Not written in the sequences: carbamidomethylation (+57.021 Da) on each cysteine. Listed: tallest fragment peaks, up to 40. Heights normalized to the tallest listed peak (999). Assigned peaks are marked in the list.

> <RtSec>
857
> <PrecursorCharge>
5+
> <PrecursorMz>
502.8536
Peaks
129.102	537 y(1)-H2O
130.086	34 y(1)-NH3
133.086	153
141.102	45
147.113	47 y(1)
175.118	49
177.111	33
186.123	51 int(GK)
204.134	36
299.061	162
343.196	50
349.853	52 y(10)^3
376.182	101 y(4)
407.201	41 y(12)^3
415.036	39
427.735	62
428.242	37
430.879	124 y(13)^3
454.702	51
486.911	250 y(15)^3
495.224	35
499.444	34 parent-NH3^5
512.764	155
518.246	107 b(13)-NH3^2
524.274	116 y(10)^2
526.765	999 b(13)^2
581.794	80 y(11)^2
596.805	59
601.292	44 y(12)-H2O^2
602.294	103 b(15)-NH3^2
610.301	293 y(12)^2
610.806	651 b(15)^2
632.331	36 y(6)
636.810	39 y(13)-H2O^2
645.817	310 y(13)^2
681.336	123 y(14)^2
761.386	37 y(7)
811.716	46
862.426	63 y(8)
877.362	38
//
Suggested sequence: KAEGGGGGGRPGAPAAGDGKTEQKGGDK
Match probability: 90%
Other candidates: none
Mods: none; Elemental formula: C101H168N36O39; Theoretical neutral mass: 2509.2269 Da; Matched intensity: 80%; Cleavages seen: 11 of 27; Protein: Heterogeneous nuclear ribonucleoprotein U (HNRNPU, Q00839); Location: 215-242; Species: Homo sapiens; Observed mass: 2509.232 Da

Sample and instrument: Species sampled: Homo sapiens. Recorded for this sample: strain: HEK293T; medium: DMEM with 10% fetal calf serum and 2 mM glutamine; method: Q Exactive, HCD, label-free. The digestion used trypsin. Fragmentation method: HCD.